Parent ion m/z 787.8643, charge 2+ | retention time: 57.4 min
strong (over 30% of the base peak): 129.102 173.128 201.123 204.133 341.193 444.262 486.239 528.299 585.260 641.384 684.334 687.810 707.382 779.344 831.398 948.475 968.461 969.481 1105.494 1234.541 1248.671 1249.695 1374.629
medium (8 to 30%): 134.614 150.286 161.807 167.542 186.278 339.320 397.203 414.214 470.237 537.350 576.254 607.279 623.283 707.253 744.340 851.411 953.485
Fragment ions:
y2 +GK	204.13
y3 +H	341.19
y4 +E	470.24
y5 +D	585.26
y6 +V	684.33
y7 +F	831.40
y8 +H	968.46
y10 2+ +NY	623.28
y11 +E	1374.63
y11 2+	687.81
b2 +SL	201.12
b5 +ENY	607.28
b6 +H	744.34
b9 +FVD	1105.49
b10 +E	1234.54
y1-H2O	129.10
a2	173.13
prec-NH3 2+	779.34
Hits:
#1 SLENYHFVDEHGK: 0.99
Elemental formula: C70H99N19O23
Intensity explained: 52%
Bonds covered: 9 of 12
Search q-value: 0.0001
Protein match: Clathrin interactor 1 (CLINT1, Q14677)
Taxon: Homo sapiens

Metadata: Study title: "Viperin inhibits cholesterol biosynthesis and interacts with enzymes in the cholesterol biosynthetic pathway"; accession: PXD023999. organism=Homo sapiens. The sample: strain: HEK293T; material: cells; genotype: 3x-FLAG empty vector; treatment: anti-FLAG pull-down; extract: anti-FLAG immunoprecipitation. Enzymatic digestion was performed using trypsin. Which instrument and fragmentation? Orbitrap Fusion and HCD.